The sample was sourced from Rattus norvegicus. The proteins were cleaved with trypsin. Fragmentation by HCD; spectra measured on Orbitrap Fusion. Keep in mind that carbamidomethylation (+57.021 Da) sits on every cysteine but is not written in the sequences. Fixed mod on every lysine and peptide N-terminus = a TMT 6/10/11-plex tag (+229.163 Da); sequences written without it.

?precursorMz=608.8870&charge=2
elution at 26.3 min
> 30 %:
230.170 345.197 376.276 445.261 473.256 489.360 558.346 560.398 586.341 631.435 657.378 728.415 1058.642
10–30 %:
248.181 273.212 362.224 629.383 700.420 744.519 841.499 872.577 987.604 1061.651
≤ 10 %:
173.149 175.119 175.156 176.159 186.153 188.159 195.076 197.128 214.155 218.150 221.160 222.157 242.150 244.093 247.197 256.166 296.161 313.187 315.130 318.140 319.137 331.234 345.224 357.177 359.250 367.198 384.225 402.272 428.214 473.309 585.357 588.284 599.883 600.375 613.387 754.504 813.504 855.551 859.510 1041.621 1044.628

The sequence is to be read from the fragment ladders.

The precursor, m/z 608.8870 with charge state 2+, has neutral mass 1215.759 Da.

The y-ion series, read from the C-terminus, with a start of 19.018 (water plus a proton):
y1 376.276: +357.258 = K(+229.16)
y2 489.360: +113.084 = L/I
y3 560.398: +71.038 = A
y4 631.435: +71.037 = A
y5 744.519: +113.084 = L/I
y6 872.577: +128.058 = Q
From the last y ion to the intact peptide (MH+): 344.19 = D with the terminal +229.16

b-ion series, N-terminus onward, starting at 1.007 (a proton):
b1 345.197: +344.190 = D with the terminal +229.16
b2 473.256: +128.059 = Q
b3 586.341: +113.085 = L/I
b4 657.378: +71.037 = A
b5 728.415: +71.037 = A
b6 841.499: +113.084 = L/I
Spacing between the final b ion and MH+ minus water: 357.26 = K(+229.16)

The peptide assignment is DQIAAIK, for which the calculated mass is 1215.759 Da. The mass differences alone cannot distinguish L from I.

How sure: 99%
Peaks accounted for: 473.26: b2 | 657.38: b4 | 230.17: intact tag | 728.42: b5 | 345.20: b1 | 376.28: y1 | 586.34: b3 | 631.44: y4 | 560.40: y3 | 558.35: a3 | 489.36: y2 | 445.26: a2 | 841.50: b6 | 744.52: y5 | 872.58: y6 | 700.42: a5 | 629.38: a4 | 855.55: y6-NH3 | 813.50: a6 | 600.38: precursor-NH3²⁺ | 599.88: precursor-H2O²⁺ | 214.16: internal QI-CO | 384.23: internal QIAA | 256.17: internal IAA | 313.19: internal QIA | 242.15: internal QI | 359.25: y1-NH3